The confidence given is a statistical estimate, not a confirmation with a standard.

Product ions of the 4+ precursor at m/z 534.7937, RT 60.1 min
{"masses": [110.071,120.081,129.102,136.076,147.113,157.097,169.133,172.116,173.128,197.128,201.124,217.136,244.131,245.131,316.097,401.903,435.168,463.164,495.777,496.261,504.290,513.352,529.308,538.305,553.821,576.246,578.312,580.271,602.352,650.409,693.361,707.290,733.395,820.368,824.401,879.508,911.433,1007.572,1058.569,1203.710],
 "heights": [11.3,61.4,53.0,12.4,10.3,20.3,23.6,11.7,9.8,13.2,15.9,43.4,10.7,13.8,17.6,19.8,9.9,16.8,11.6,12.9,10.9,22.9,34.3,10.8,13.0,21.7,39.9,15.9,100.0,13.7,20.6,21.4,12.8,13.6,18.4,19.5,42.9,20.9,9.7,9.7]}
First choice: MIPCDFLIPVQTQHPIRK
Certainty: very strong, 99%
Runners-up: none
Mods: none; Error: +3.4 ppm; Bond coverage: 10 of 17; Order not fixed by the main ion series: M1-I2, P3-F6, T12-Q13, P15-R17
Fragment assignments: 110.07 is H immonium, 120.08 is F immonium, 129.10 is y1-H2O, 147.11 is y1, 169.13 is internal PV-CO, 197.13 is internal PV, 217.14 is a2, 245.13 is b2, 316.10 is internal PCD, 401.90 is y10+++, 463.16 is internal PCDF, 495.78 is y8-NH3++, 504.29 is y8++, 513.35 is y4, 553.82 is y9++, 576.25 is internal PCDFL, 602.35 is y10++, 650.41 is y5, 707.29 is b6, 820.37 is b7, 879.51 is y7, 1007.57 is y8, 1203.71 is y10

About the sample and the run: The study covers Homo sapiens and Mus musculus. Recorded for this sample: strain: C57BL/6; material: cerebellum; genotype: Sacs knockout; extract: whole tissue lysate (8 M urea); method: Orbitrap Exploris 480. The protease used was trypsin. Method used for fragmentation: HCD.